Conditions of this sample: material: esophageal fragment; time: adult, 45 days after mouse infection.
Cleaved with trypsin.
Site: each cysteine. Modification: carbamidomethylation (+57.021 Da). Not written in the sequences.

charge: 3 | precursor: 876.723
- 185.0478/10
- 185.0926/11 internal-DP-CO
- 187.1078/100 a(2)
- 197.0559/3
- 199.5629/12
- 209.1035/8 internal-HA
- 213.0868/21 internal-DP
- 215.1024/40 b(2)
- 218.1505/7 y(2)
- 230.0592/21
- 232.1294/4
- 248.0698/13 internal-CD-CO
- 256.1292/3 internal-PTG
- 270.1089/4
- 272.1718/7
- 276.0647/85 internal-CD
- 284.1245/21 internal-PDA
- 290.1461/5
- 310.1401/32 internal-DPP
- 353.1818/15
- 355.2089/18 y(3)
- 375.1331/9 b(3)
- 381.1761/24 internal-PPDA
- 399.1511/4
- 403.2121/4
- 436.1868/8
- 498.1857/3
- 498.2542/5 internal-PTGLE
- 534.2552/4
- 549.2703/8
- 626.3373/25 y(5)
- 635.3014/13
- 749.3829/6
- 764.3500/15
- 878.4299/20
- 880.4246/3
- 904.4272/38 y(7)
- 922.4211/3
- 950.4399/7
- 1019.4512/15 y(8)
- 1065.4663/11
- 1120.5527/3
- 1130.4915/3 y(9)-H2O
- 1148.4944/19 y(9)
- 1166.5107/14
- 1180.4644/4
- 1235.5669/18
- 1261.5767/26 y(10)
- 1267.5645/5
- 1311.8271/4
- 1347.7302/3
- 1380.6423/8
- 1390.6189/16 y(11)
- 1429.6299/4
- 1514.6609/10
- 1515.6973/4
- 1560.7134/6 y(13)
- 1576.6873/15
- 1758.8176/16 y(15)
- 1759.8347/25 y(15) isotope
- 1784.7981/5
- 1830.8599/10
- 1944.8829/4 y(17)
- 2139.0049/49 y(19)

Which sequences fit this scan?
#1 DVCDPPDAPTGLEIEDYDRDHAK (very high, 99%)